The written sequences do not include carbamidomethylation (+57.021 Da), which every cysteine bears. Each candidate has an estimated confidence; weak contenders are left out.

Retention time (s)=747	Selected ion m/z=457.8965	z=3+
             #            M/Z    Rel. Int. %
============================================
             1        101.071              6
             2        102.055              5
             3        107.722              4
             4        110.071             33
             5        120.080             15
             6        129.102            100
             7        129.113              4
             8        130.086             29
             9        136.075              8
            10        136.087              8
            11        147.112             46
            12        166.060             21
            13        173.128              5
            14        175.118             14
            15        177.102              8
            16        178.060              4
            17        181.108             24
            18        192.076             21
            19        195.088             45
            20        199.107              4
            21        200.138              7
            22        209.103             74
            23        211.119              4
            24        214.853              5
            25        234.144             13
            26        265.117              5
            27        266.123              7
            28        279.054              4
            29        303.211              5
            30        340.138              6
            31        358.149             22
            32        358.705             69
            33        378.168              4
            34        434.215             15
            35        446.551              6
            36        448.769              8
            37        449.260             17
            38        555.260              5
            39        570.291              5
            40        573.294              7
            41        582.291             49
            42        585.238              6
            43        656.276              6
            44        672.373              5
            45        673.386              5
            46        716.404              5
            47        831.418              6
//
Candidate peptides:
1. AHGFQDARPSASK | very strong
Chemical formula: C58H90N20O19
Precursor mass error: -1.0 ppm
Protein's organism: Nasonia vitripennis
Stretches of unproven order: F4-D6, A7-A11
Peak labels: 147.112 y1; 234.144 y2; 716.404 y7; 358.705 y7(2+); 582.291 y11(2+); 434.215 y12(3+); 209.103 b2; 266.123 b3; 656.276 b6; 129.102 y1-H2O; 130.086 y1-NH3; 181.108 a2; 195.088 internal HG; 101.071 Q immonium; 110.071 H immonium; 120.080 F immonium; 129.113 R immonium

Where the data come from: In terms of species, the sample is from Nasonia vitripennis. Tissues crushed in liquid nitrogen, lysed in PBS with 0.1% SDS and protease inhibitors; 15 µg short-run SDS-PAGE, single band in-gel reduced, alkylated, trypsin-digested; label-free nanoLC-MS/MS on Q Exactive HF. Protease: trypsin. Instrument used: Q Exactive HF.